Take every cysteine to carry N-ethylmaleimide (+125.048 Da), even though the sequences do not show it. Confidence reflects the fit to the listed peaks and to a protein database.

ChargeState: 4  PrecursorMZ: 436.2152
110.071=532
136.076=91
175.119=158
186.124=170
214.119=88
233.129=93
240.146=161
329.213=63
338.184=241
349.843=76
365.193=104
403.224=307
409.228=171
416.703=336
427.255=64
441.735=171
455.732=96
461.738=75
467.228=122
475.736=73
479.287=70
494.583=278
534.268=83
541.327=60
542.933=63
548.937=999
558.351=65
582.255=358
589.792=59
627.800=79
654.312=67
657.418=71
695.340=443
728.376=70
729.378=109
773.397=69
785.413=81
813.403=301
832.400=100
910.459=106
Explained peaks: {"y13(3+)": 548.937, "immonium H": 110.071, "y5": 695.340, "y4": 582.255, "y6(2+)": 416.703, "y12(3+)": 494.583, "y2": 338.184, "y1": 175.119, "y3": 467.228, "b8": 910.459, "y6": 832.400, "b8(2+)": 455.732, "a2": 233.129, "immonium Y": 136.076, "y10(2+)": 627.800, "b9(3+)": 349.843, "b7": 773.397}
Assignment: PYARPSTHHLDEYR (99%)
Modifications: none
Molecular formula: C77H112N24O23
Calculated mass: 1740.8332 Da
Bonds covered: 10 of 13
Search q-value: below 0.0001
Cleavage: one end was not made by the enzyme
Residues the ladder does not order: A3-R4, P5-T7

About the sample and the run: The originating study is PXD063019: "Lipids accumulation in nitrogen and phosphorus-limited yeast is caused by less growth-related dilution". The study's record names Yarrowia lipolytica and Rhodotorula toruloides. Conditions of this sample: strain: IFO0880; material: cells; method: label-free data-dependent acquisition, Orbitrap Fusion Lumos. The protein sample was treated with trypsin for digestion. Note that fragmentation was by HCD.